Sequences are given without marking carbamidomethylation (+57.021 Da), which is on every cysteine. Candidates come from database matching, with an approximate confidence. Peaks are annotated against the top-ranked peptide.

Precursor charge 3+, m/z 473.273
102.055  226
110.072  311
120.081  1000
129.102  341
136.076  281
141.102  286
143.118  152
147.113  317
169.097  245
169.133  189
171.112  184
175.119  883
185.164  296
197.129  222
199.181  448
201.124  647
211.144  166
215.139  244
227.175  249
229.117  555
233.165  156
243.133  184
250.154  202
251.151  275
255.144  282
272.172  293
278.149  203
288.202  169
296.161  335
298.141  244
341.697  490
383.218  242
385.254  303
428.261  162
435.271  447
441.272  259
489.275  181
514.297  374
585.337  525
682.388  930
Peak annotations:
682.388: y6
175.119: y1
201.124: a2
229.117: b2
585.337: y5
341.697: y6^2
514.297: y4
296.161: int(PPT)
385.254: y3
272.172: y2
141.102: int(PA-28)
255.144: y2-17
441.272: b4
169.097: int(PA)
298.141: int(PAE)
215.139: int(EL-28)
383.218: y7-18^2
102.055: imm(E)
197.129: int(VP)
278.149: int(PPT-18)
169.133: int(VP-28)
243.133: int(EL)
489.275: y9^2
211.144: int(IP)
Possible sequences: {"VELVPPTPAEIPR": "almost certain, 99%"}
Formula: C65H108N16O19
Backbone bonds with an ion: 8 of 12
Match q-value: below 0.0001
Precursor neutral mass: 1416.797 Da

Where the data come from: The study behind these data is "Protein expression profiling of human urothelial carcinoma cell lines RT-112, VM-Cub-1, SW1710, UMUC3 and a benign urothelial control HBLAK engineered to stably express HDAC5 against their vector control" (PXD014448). Organism: Homo sapiens. Recorded for this sample: strain: UM-UC-3; material: cultured cells; genotype: empty vector control; health: urothelial carcinoma; medium: DMEM GlutaMAX with 10% fetal calf serum. Proteolytic enzyme: trypsin. The spectra come from Q Exactive, and fragmentation was by HCD.